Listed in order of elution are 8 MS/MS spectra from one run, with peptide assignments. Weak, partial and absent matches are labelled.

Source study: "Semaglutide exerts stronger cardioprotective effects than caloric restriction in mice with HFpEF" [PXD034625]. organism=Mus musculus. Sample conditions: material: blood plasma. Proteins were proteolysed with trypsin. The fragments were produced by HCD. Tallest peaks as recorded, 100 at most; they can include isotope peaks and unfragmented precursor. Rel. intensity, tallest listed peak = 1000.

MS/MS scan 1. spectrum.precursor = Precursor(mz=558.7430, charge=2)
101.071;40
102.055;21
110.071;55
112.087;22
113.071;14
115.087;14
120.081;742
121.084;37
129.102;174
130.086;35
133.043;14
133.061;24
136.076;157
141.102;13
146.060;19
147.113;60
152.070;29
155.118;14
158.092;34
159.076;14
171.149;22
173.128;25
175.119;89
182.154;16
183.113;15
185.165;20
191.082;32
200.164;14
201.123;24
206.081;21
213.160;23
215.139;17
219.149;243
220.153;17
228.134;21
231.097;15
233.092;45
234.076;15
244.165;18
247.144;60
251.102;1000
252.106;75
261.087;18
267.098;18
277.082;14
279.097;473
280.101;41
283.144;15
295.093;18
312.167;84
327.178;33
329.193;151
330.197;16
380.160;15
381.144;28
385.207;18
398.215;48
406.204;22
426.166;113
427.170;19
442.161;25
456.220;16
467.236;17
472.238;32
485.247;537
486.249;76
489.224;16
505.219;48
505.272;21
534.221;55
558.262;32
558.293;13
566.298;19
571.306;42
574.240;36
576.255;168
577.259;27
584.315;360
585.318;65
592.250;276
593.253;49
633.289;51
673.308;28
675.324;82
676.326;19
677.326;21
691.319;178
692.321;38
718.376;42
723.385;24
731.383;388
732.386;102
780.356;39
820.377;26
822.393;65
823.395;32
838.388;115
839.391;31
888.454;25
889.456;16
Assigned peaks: no ion series assigned
Candidate sequences: no peptide assigned

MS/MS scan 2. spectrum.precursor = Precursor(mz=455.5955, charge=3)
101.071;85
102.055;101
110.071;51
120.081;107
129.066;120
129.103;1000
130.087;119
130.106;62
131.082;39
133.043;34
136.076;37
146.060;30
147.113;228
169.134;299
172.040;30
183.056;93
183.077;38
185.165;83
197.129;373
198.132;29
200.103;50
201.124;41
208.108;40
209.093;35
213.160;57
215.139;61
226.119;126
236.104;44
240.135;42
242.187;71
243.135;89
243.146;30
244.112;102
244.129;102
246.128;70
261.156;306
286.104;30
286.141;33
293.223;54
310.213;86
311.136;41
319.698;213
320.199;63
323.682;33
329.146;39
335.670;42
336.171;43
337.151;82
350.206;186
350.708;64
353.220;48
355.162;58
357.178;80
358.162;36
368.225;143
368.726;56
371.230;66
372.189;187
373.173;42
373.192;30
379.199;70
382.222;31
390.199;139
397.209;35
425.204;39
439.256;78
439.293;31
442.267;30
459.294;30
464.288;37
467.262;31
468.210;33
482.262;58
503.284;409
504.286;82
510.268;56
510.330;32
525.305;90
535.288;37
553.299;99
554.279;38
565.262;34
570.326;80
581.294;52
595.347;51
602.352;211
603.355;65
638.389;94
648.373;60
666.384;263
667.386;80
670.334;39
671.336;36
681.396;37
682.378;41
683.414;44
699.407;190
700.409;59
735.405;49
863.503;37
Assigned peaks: 147.113 [y1], 261.156 [y2], 131.082 [y2^2+], 390.199 [y3], 503.284 [y4], 602.352 [y5], 699.407 [y6], 350.206 [y6^2+], 242.187 [b2], 371.230 [b3], 442.267 [b4], 553.299 [b5], 666.384 [b6], 382.222 [b7^2+], 129.103 [y1-H2O], 130.087 [y1-NH3], 243.146 [y2-H2O], 244.129 [y2-NH3], 372.189 [y3-H2O], 373.173 [y3-NH3], 681.396 [y6-H2O], 682.378 [y6-NH3], 353.220 [b3-H2O], 535.288 [b5-H2O], 648.373 [b6-H2O], 525.305 [a5], 638.389 [a6], 310.213 [LPV internal], 357.178 [IEN internal], 425.204 [EAQ(-nh3)L internal], 439.256 [PVIE internal], 102.055 [imm. E], 130.106 [y1-H2O iso1], 350.708 [y6^2+ iso1], 373.192 [y3-H2O iso1], 504.286 [y4 iso1], 603.355 [y5 iso1], 667.386 [b6 iso1], 700.409 [y6 iso1]
Candidate sequences:
#1 LKEAQ(-nh3)LPVIENK: 0.75
#2 something else: 0.25

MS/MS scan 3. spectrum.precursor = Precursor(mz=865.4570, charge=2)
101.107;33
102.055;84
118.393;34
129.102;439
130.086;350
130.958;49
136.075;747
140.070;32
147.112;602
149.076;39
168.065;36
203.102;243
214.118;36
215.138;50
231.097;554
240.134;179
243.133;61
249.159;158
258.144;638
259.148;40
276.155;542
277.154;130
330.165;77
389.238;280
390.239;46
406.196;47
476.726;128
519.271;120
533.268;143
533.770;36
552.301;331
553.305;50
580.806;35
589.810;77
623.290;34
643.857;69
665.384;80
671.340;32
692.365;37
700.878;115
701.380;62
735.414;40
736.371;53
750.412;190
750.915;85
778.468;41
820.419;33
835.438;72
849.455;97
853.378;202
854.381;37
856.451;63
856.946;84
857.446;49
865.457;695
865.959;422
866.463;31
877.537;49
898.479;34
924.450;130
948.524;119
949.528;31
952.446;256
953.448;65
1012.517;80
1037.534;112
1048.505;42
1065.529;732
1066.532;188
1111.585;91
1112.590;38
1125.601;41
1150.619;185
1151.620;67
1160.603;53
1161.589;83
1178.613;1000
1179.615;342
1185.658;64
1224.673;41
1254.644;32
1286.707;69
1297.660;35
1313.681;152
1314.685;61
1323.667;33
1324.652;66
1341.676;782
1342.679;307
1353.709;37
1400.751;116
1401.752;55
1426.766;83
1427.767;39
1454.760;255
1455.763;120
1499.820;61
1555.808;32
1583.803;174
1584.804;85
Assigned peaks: 147.112 [y1], 276.155 [y2], 389.238 [y3], 552.301 [y4], 665.384 [y5], 778.468 [y6], 877.537 [y7], 1185.658 [y9], 1286.707 [y10], 643.857 [y10^2+], 1400.751 [y11], 700.878 [y11^2+], 1499.820 [y12], 750.412 [y12^2+], 231.097 [b2], 330.165 [b3], 853.378 [b7], 952.446 [b8], 476.726 [b8^2+], 1065.529 [b9], 533.268 [b9^2+], 1178.613 [b10], 589.810 [b10^2+], 1341.676 [b11], 671.340 [b11^2+], 1454.760 [b12], 1583.803 [b13], 129.102 [y1-H2O], 130.086 [y1-NH3], 258.144 [y2-H2O], 692.365 [y11-NH3^2+], 1048.505 [b9-NH3], 1160.603 [b10-H2O], 1161.589 [b10-NH3], 580.806 [b10-H2O^2+], 1323.667 [b11-H2O], 1324.652 [b11-NH3], 203.102 [a2], 924.450 [a8], 1037.534 [a9], 1150.619 [a10], 1313.681 [a11], 1426.766 [a12], 1555.808 [a13], 856.451 [precursor-H2O^2+], 856.946 [precursor-NH3^2+], 865.457 [precursor^2+], 214.118 [VN internal], 215.138 [IE-CO internal], 243.133 [IE internal], 249.159 [IY-CO internal], 277.154 [IY internal], 390.239 [LIY internal], 406.196 [YIE internal], 101.107 [imm. K], 102.055 [imm. E], 136.075 [imm. Y], 259.148 [y2-H2O iso1], 533.770 [b9^2+ iso1], 553.305 [y4 iso1], 701.380 [y11^2+ iso1], 750.915 [y12^2+ iso1], 854.381 [b7 iso1], 857.446 [precursor-NH3^2+ iso1], 865.959 [precursor^2+ iso1], 866.463 [precursor^2+ iso2], 953.448 [b8 iso1], 1066.532 [b9 iso1], 1151.620 [a10 iso1], 1179.615 [b10 iso1], 1314.685 [a11 iso1], 1342.679 [b11 iso1], 1401.752 [y11 iso1], 1427.767 [a12 iso1], 1455.763 [b12 iso1], 1584.804 [b13 iso1]
Candidate sequences:
#1 TEVNTNH(cam)VLIYIEK: 0.90
Chemical formula: C77H124N20O25
Precursor error: -3.0 ppm
Share of listed intensity explained: 91%
Protein match: Pregnancy zone protein (Pzp, Q61838)
Order not fixed by the main ion series: T1-E2, N6-H7

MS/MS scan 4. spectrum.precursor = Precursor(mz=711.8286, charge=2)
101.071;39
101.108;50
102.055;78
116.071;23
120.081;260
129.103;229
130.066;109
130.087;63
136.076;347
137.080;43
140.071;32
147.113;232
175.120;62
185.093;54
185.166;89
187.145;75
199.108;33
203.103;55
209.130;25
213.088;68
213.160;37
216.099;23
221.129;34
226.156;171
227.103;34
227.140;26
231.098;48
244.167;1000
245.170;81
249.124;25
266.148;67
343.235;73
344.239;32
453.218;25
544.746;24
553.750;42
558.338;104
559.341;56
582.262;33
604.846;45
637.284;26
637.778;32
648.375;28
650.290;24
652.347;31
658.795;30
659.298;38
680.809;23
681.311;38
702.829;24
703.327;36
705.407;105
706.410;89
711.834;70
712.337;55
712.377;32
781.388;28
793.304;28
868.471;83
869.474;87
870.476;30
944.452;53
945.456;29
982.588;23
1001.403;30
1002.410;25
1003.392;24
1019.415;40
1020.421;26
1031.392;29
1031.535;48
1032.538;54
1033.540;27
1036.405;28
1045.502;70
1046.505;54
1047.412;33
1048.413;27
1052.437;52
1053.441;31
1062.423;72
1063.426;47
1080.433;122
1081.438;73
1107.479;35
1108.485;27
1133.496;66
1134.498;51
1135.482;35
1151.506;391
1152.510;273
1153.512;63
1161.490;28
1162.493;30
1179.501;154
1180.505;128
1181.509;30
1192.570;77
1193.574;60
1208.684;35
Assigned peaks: 147.113 [y1], 244.167 [y2], 343.235 [y3], 781.388 [y6], 944.452 [y7], 1045.502 [y8], 1192.570 [y9], 231.098 [b2], 793.304 [b6], 1080.433 [b8], 1179.501 [b9], 129.103 [y1-H2O], 130.087 [y1-NH3], 226.156 [y2-H2O], 227.140 [y2-NH3], 213.088 [b2-H2O], 1062.423 [b8-H2O], 1161.490 [b9-H2O], 102.055 [a1], 203.103 [a2], 1052.437 [a8], 1151.506 [a9], 702.829 [precursor-H2O^2+], 703.327 [precursor-NH3^2+], 711.834 [precursor^2+], 221.129 [TF-CO internal], 249.124 [TF internal], 101.108 [imm. K], 120.081 [imm. F], 136.076 [imm. Y], 137.080 [imm. Y iso1], 245.170 [y2 iso1], 344.239 [y3 iso1], 712.337 [precursor^2+ iso1], 945.456 [y7 iso1], 1046.505 [y8 iso1], 1053.441 [a8 iso1], 1063.426 [b8-H2O iso1], 1081.438 [b8 iso1], 1152.510 [a9 iso1], 1153.512 [a9 iso2], 1162.493 [b9-H2O iso1], 1180.505 [b9 iso1], 1181.509 [b9 iso2], 1193.574 [y9 iso1]
Candidate sequences:
#1 ETFTYEWTVPK with a sodium ion in place of a proton (+21.982 Da) (unlocalised): 0.90
Protein match: Ceruloplasmin (Cp, Q61147)

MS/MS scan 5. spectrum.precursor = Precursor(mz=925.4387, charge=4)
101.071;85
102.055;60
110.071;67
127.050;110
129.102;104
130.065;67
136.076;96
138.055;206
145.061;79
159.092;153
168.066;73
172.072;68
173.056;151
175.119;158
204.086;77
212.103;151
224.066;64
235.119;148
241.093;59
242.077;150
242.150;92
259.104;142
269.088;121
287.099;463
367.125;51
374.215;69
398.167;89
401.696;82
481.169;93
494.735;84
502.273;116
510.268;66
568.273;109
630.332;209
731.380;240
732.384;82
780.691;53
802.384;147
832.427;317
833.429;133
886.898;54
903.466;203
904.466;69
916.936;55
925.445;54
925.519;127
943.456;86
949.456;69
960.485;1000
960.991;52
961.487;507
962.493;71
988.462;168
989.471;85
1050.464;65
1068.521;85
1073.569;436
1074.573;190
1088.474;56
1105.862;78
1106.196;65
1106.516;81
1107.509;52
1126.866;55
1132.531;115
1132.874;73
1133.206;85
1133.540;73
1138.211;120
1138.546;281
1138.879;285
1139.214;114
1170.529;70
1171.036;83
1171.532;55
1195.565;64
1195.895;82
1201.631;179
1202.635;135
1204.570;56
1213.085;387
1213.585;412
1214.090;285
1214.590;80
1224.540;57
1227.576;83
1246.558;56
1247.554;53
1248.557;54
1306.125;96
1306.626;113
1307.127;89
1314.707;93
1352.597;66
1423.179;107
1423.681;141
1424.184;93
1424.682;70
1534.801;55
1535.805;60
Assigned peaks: 175.119 [y1], 374.215 [y3], 502.273 [y4], 630.332 [y5], 731.380 [y6], 832.427 [y7], 903.466 [y8], 960.485 [y9], 1073.569 [y10], 1201.631 [y11], 1314.707 [y12], 1534.801 [y14], 1213.085 [y21^2+], 1306.125 [y22^2+], 1423.179 [y24^2+], 1105.862 [y29^3+], 1138.211 [y30^3+], 173.056 [b2], 287.099 [b3], 1088.474 [b11], 943.456 [y9-NH3], 269.088 [b3-H2O], 367.125 [b4-NH3], 481.169 [b5-NH3], 145.061 [a2], 259.104 [a3], 172.072 [GN internal], 212.103 [NP internal], 235.119 [PH internal], 242.150 [LQ internal], 398.167 [PNGE internal], 568.273 [PNGEGL internal], 101.071 [imm. Q], 102.055 [imm. E], 110.071 [imm. H], 136.076 [imm. Y], 159.092 [imm. W], 732.384 [y6 iso1], 833.429 [y7 iso1], 904.466 [y8 iso1], 961.487 [y9 iso1], 962.493 [y9 iso2], 1074.573 [y10 iso1], 1106.196 [y29^3+ iso1], 1138.546 [y30^3+ iso1], 1138.879 [y30^3+ iso2], 1139.214 [y30^3+ iso3], 1202.635 [y11 iso1], 1213.585 [y21^2+ iso1], 1214.090 [y21^2+ iso2], 1214.590 [y21^2+ iso3], 1306.626 [y22^2+ iso1], 1307.127 [y22^2+ iso2], 1423.681 [y24^2+ iso1], 1424.184 [y24^2+ iso2], 1424.682 [y24^2+ iso3], 1535.805 [y14 iso1]
Candidate sequences:
#1 N(deam)GNPNGEGLPHWPEYDEKEGYLQIGATTQQAQR: 0.60
#2 NGN(deam)PNGEGLPHWPEYDEKEGYLQIGATTQQAQR: 0.20
#3 something else: 0.20

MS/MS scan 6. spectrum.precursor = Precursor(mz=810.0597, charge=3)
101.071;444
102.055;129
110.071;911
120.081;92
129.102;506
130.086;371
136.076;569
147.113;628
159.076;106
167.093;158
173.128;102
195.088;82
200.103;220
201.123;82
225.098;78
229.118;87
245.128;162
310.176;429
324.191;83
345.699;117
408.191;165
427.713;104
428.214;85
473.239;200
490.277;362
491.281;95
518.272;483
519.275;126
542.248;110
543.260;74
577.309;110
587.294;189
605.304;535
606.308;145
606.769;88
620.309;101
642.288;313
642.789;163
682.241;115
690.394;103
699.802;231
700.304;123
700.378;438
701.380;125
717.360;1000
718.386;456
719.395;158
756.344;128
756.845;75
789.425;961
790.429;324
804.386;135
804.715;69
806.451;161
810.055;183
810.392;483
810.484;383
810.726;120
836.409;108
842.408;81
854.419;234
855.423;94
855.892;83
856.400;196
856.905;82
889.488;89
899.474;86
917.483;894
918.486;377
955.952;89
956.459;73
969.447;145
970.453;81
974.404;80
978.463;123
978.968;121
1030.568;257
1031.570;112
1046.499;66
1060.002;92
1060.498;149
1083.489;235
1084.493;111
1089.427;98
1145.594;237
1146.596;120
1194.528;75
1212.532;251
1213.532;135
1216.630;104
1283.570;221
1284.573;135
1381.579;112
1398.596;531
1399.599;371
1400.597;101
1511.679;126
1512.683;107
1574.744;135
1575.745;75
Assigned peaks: 147.113 [y1], 310.176 [y2], 473.239 [y3], 620.309 [y4], 717.360 [y5], 854.419 [y6], 427.713 [y6^2+], 969.447 [y7], 1083.489 [y8], 542.248 [y8^2+], 1212.532 [y9], 606.769 [y9^2+], 1283.570 [y10], 642.288 [y10^2+], 229.118 [b2], 1145.594 [b11], 1216.630 [b12], 1574.744 [b15], 856.400 [b16^2+], 978.463 [b18^2+], 1060.002 [b19^2+], 129.102 [y1-H2O], 130.086 [y1-NH3], 1194.528 [y9-H2O], 324.191 [b3-H2O], 518.272 [b5-H2O], 605.304 [b6-H2O], 718.386 [b7-H2O], 789.425 [b8-H2O], 917.483 [b9-H2O], 1030.568 [b10-H2O], 102.055 [a1], 201.123 [a2], 804.386 [precursor-NH3^3+], 810.055 [precursor^3+], 167.093 [GH-CO internal], 195.088 [GH internal], 200.103 [AQ internal], 225.098 [HS internal], 245.128 [PF internal], 408.191 [PFY internal], 101.071 [imm. Q], 110.071 [imm. H], 120.081 [imm. F], 136.076 [imm. Y], 428.214 [y6^2+ iso1], 519.275 [b5-H2O iso1], 606.308 [b6-H2O iso1], 642.789 [y10^2+ iso1], 719.395 [b7-H2O iso1], 790.429 [b8-H2O iso1], 804.715 [precursor-NH3^3+ iso1], 810.392 [precursor^3+ iso1], 810.726 [precursor^3+ iso2], 855.423 [y6 iso1], 856.905 [b16^2+ iso1], 918.486 [b9-H2O iso1], 970.453 [y7 iso1], 978.968 [b18^2+ iso1], 1031.570 [b10-H2O iso1], 1060.498 [b19^2+ iso1], 1084.493 [y8 iso1], 1146.596 [b11 iso1], 1213.532 [y9 iso1], 1284.573 [y10 iso1], 1575.745 [b15 iso1]
Candidate sequences:
#1 EVLGHSIAQLN(-nh3)AENDHPFYYK: 0.75
#2 something else: 0.25

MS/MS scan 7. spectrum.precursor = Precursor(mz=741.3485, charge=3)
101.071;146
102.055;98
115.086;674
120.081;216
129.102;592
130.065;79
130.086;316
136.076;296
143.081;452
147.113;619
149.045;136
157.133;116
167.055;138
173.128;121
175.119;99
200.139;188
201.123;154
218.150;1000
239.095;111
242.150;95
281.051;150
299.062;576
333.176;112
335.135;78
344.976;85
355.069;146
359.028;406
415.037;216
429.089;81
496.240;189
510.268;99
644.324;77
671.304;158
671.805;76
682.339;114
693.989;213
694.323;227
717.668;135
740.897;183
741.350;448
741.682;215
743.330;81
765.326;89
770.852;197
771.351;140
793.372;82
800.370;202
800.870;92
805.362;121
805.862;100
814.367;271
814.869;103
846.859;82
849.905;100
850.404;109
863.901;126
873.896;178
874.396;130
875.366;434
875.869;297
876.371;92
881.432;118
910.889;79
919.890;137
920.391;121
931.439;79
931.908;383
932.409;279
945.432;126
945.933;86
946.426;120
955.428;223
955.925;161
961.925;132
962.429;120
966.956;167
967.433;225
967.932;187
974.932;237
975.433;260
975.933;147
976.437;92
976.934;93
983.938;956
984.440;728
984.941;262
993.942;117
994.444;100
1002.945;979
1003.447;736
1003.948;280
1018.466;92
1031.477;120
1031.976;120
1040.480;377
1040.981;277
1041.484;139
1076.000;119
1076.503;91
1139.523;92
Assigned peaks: 147.113 [y1], 218.150 [y2], 333.176 [y3], 496.240 [y4], 682.339 [y6], 881.432 [y8], 873.896 [y15^2+], 955.428 [y16^2+], 983.938 [y17^2+], 1040.480 [y18^2+], 693.989 [y18^3+], 1076.000 [y19^2+], 717.668 [y19^3+], 143.081 [b2], 129.102 [y1-H2O], 130.086 [y1-NH3], 200.139 [y2-H2O], 201.123 [y2-NH3], 793.372 [y7-NH3], 974.932 [y17-H2O^2+], 1031.477 [y18-H2O^2+], 115.086 [a2], 741.350 [precursor^3+], 242.150 [ALG internal], 335.135 [GYN internal], 101.071 [imm. Q], 102.055 [imm. E], 136.076 [imm. Y], 694.323 [y18^3+ iso1], 741.682 [precursor^3+ iso1], 874.396 [y15^2+ iso1], 955.925 [y16^2+ iso1], 975.433 [y17-H2O^2+ iso1], 975.933 [y17-H2O^2+ iso2], 976.437 [y17-H2O^2+ iso3], 984.440 [y17^2+ iso1], 984.941 [y17^2+ iso2], 1031.976 [y18-H2O^2+ iso1], 1040.981 [y18^2+ iso1], 1041.484 [y18^2+ iso2], 1076.503 [y19^2+ iso1]
Candidate sequences:
#1 AALGYNILTQEEAQSVYDAK + a calcium ion in place of two protons (+37.947 Da) (site open): 0.90
Protein match: Complement component C8 alpha chain (C8a, Q8K182)

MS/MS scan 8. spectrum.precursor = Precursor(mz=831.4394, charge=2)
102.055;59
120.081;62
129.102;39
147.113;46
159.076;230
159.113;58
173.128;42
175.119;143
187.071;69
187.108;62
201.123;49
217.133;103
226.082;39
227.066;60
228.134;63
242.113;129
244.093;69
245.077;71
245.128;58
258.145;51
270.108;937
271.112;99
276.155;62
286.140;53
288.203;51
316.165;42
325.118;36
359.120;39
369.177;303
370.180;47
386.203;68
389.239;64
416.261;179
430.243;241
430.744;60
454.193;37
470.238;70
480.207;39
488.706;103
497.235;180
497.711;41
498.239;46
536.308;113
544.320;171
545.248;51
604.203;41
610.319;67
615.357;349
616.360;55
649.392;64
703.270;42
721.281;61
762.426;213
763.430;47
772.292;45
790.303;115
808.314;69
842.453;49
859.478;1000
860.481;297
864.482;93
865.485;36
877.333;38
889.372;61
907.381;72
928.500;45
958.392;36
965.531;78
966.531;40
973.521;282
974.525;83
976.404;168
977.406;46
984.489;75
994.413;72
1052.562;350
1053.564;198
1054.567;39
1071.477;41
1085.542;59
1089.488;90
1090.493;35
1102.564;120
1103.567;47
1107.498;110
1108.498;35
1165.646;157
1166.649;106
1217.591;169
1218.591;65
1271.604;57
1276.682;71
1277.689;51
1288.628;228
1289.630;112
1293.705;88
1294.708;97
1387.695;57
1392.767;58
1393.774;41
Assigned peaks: 147.113 [y1], 276.155 [y2], 389.239 [y3], 536.308 [y4], 649.392 [y5], 864.482 [y8], 965.531 [y9], 1052.562 [y10], 1165.646 [y11], 1293.705 [y12], 1392.767 [y13], 270.108 [b2], 369.177 [b3], 497.235 [b4], 610.319 [b5], 129.102 [y1-H2O], 258.145 [y2-H2O], 1276.682 [y12-NH3], 480.207 [b4-NH3], 242.113 [a2], 102.055 [imm. E], 120.081 [imm. F], 271.112 [b2 iso1], 370.180 [b3 iso1], 498.239 [b4 iso1], 865.485 [y8 iso1], 966.531 [y9 iso1], 1053.564 [y10 iso1], 1054.567 [y10 iso2], 1166.649 [y11 iso1], 1277.689 [y12-NH3 iso1], 1294.708 [y12 iso1], 1393.774 [y13 iso1]
Candidate sequences:
#1 (+26)-DQVQISTGSALFIEK: 0.85
#2 something else: 0.15
Precursor error: -1.8 ppm
Share of listed intensity explained: 36%
Order not fixed by the main ion series: D1-Q2, G8-A10